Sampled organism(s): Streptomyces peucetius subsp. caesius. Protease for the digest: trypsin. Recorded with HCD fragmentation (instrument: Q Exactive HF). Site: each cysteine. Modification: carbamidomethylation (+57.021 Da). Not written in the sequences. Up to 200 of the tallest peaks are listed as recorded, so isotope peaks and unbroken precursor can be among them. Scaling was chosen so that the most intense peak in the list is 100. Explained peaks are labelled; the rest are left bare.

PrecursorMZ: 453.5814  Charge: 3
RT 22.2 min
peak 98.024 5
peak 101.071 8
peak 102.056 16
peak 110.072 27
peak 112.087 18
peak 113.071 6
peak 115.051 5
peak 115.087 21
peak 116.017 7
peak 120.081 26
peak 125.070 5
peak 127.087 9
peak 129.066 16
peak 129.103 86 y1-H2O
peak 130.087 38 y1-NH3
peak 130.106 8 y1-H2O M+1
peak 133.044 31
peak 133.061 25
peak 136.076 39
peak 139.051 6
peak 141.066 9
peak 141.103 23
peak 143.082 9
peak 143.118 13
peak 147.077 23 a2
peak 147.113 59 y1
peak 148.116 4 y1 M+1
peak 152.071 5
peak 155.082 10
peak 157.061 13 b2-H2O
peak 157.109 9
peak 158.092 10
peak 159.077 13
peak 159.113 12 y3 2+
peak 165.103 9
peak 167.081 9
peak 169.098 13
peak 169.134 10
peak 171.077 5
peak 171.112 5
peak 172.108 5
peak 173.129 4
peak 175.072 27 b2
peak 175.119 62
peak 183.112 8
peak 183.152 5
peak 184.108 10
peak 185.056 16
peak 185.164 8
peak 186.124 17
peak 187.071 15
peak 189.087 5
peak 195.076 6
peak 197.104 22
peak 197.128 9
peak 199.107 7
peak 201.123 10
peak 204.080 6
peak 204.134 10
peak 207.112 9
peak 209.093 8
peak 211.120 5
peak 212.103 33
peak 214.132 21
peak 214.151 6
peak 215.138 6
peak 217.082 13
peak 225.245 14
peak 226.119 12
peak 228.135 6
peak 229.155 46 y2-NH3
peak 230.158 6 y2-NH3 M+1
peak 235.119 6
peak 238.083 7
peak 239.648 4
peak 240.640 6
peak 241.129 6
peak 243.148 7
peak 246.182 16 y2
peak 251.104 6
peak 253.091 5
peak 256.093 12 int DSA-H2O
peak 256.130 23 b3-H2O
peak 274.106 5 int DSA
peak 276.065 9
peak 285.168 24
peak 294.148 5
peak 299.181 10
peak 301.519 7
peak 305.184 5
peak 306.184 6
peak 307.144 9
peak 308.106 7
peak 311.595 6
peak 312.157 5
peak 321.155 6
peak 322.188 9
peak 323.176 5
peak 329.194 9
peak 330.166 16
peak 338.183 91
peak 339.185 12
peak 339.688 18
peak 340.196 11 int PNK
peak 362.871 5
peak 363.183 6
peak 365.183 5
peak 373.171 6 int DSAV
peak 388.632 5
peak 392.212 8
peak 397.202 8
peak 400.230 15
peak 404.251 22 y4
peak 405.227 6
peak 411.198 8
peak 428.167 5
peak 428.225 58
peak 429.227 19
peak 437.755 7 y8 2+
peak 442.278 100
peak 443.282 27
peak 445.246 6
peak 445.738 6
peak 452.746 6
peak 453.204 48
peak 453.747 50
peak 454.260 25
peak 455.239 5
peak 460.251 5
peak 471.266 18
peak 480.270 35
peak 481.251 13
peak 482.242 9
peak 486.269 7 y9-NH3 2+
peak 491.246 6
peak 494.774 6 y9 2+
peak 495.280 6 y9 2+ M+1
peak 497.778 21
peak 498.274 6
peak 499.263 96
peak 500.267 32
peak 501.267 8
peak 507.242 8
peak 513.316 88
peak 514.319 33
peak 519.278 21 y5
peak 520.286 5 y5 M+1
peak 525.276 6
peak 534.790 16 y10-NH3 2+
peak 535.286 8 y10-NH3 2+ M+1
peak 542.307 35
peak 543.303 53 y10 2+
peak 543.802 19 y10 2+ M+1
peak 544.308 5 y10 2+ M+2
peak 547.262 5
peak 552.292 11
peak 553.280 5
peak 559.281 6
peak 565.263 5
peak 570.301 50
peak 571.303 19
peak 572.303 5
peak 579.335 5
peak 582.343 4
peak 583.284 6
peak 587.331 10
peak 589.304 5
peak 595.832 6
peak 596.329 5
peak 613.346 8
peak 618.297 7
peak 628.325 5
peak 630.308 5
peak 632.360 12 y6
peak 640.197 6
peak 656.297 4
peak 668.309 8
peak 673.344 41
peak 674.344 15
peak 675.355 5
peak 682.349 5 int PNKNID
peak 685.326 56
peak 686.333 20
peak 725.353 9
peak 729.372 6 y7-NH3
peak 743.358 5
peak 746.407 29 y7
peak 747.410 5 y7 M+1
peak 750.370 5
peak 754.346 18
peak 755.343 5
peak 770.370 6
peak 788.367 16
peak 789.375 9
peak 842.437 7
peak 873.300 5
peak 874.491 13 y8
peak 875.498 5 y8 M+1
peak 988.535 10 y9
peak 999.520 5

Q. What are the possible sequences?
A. SSVPNKNIDSAVK (almost certain, 99%)